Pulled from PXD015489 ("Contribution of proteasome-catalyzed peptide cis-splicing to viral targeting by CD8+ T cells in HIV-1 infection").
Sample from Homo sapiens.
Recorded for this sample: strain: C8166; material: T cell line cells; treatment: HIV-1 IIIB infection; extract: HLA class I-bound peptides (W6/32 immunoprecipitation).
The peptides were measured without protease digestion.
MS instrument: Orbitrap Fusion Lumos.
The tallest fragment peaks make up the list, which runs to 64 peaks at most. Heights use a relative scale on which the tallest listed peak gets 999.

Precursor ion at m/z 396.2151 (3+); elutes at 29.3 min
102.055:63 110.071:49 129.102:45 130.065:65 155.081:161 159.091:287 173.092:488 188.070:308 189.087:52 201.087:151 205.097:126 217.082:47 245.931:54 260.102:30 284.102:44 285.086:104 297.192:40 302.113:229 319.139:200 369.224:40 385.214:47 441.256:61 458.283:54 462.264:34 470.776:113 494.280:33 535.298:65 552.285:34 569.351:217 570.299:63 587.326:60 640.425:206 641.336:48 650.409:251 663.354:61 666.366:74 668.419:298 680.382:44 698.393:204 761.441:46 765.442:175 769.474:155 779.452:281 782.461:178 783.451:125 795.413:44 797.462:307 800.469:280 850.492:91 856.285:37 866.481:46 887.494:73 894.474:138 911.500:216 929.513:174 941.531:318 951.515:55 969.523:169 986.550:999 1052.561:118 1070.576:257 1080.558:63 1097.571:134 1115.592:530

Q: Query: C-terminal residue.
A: Tryptophan [W].

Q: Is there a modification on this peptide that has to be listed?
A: No, nothing to report.

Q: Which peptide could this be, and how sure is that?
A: {"AEVRANKVNW": "99%"}

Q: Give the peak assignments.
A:
986.550: y8
1115.592: y9
173.092: a2
159.091: immonium W
302.113: y2-17
319.139: y2
969.523: y8-17
201.087: b2
205.097: y1
850.492: b8-18
102.055: immonium E
441.256: int. VRAN
641.336: b6
385.214: b7(2+)

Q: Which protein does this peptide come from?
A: V-type proton ATPase subunit H (ATP6V1H, Q9UI12), residues 24 to 33.

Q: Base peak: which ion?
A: The annotation at m/z 986.550 is y8, which stands for the last 8 residues (VRANKVNW), charge 1+.

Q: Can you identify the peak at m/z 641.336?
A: Identity of m/z 641.336: b6 - the first 6 residues (AEVRAN), charge 1+.

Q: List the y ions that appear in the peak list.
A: y1, y2, y8 and y9.